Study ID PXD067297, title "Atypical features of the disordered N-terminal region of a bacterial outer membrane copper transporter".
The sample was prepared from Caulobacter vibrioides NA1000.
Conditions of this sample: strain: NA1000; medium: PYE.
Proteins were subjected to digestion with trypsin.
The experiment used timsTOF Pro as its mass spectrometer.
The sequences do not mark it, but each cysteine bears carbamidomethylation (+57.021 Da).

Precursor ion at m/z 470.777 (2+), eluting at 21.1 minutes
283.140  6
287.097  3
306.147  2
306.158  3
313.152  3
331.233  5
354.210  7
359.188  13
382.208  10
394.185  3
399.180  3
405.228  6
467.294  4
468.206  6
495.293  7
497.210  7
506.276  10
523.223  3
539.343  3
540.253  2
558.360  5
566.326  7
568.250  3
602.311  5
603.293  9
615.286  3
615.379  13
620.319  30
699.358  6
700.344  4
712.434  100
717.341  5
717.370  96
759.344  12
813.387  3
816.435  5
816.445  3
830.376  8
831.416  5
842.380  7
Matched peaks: [(331.233, "y(3) +LAK"), (558.360, "y(5) +QV"), (615.379, "y(6) +G"), (712.434, "y(7) +P"), (283.140, "int PGQ"), (382.208, "int PGQV"), (495.293, "int PGQVL"), (566.326, "int PGQVLA")]
Best match: VEPGQVLAK
Confidence in the match: very strong, 98%
Other candidates: none in contention
Chemical formula: C42H73N11O13
Calculated mass: 939.5389 Da
Explained intensity: 35%
Cleavages seen: 4 of 8
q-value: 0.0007
Protein match: Multidrug resistance protein A, efflux pump (CCNA_03830, A0A0H3CCL9)
Location: 72-80
Stretches of unproven order: V1-E2, Q5-V6, L7-K9